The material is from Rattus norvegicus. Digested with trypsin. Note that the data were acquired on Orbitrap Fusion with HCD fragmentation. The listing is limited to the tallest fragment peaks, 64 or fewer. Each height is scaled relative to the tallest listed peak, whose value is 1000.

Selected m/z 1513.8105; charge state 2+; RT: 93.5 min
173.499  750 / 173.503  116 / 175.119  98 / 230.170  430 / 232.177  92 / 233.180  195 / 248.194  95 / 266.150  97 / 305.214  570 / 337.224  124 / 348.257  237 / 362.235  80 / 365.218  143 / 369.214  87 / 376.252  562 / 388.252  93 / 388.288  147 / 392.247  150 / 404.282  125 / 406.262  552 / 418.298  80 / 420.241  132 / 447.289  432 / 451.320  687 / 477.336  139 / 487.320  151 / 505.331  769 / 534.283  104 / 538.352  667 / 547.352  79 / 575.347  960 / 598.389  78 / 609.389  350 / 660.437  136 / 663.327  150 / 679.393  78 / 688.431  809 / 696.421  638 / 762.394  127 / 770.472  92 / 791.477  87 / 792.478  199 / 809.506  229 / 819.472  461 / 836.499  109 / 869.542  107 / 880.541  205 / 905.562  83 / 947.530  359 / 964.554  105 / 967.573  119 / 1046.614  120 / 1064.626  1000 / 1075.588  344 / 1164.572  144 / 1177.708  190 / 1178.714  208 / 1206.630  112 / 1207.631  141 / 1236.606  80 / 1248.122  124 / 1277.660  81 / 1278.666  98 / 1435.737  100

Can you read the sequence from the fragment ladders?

Precursor (2+) at m/z 1513.8105: neutral mass 3025.606 Da.

Here is the y series, read from the C-terminus and starting from water plus a proton (19.018):
y1 451.320: +432.302 = K(+304.21)
y2 538.352: +87.032 = S
y3 609.389: +71.037 = A
y4 696.421: +87.032 = S
y5 809.506: +113.085 = L/I
y6 880.541: +71.035 = A
y7 967.573: +87.032 = S
y8 1064.626: +97.053 = P
y9 1177.708: +113.082 = L/I
Interval from the last y ion to the full peptide (MH+): 1848.91 = a gap that this step does not resolve

For the b series, read from the N-terminus and start from a proton (1.007):
b1 376.252: +375.245 = A with the terminal +304.21
b2 447.289: +71.037 = A
b3 575.347: +128.058 = Q
b4 688.431: +113.084 = L/I
b5 819.472: +131.041 = M
b6 947.530: +128.058 = Q
b7 1075.588: +128.058 = Q
b8 1206.630: +131.042 = M
b9 1277.660: +71.030 = A

From b 1277.660, y 1177.708 and the neutral mass: 572.25 = a gap that this step does not resolve

What the steps support is [TMTpro]-AAQLMQQMA[572.25 Da]LPSALSASK[TMTpro]; they leave the rest open. Any L could be I.

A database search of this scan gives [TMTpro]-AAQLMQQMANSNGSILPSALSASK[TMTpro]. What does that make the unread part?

572.25 = NSNGSI (calculated 572.255)
Whole peptide: calculated 3025.619 Da, measured 3025.606.

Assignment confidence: secure, 99%
Peak identities: y8 1064.63; b3 575.35; b4 688.43; y1 451.32; y2 538.35; y4 696.42; intact tag 305.21; b1 376.25; b5 819.47; b2 447.29; b6 947.53; y3 609.39; b7 1075.59; a1 348.26; y5 809.51; y9 isotope 1178.71; y6 880.54; y5-NH3 792.48; y9 1177.71; b8 isotope 1207.63; a4 660.44; y8-H2O 1046.61; y7 967.57; b8 1206.63; b9 isotope 1278.67; internal-LPSA 369.21; a5 791.48; b9 1277.66; a3 547.35; y4-NH3 679.39